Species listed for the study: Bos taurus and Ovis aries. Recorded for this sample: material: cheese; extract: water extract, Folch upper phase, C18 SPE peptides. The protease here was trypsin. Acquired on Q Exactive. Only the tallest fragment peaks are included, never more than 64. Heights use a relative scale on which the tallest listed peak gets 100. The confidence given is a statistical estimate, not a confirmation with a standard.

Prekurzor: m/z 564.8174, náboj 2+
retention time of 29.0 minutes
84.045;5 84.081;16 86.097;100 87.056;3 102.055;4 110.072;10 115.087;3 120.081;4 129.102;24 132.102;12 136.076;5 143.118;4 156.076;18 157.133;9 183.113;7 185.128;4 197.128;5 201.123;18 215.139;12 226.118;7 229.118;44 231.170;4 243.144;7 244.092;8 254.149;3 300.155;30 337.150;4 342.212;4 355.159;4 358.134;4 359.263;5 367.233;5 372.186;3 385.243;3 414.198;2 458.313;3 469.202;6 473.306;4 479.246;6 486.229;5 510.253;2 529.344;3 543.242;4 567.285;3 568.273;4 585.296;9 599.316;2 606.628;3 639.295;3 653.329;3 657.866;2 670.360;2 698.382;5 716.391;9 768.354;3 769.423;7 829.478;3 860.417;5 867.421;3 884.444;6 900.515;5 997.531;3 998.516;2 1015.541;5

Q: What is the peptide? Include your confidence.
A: IDALNENKVL (high, 99%)

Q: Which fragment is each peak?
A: 86.097 = immonium L/I; 229.118 = b2; 300.155 = b3; 201.123 = a2; 84.081 = immonium K-NH3; 132.102 = y1; 716.391 = y6; 157.133 = int AL-CO; 244.092 = int NE; 243.144 = int NK; 84.045 = immonium E-H2O; 900.515 = y8; 486.229 = int NENK; 1015.541 = y9; 359.263 = y3; 698.382 = y6-H2O; 358.134 = int NEN; 473.306 = y4; 185.128 = int AL; 102.055 = immonium E; 342.212 = int NKV; 231.170 = y2; 829.478 = y7; 639.295 = b6-NH3; 87.056 = immonium N; 997.531 = b9; 372.186 = int ENK; 998.516 = y9-NH3; 510.253 = b5-NH3; 414.198 = int DALN

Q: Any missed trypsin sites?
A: The number of missed sites is 1: after K8.

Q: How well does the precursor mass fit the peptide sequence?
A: The theoretical value, m/z 564.8166, yields a relative error of +1.4 ppm.

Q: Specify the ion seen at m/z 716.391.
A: The peak at m/z 716.391 is y6: the last 6 residues (NENKVL), charge 1+.

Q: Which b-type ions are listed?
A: b2, b3 and b9.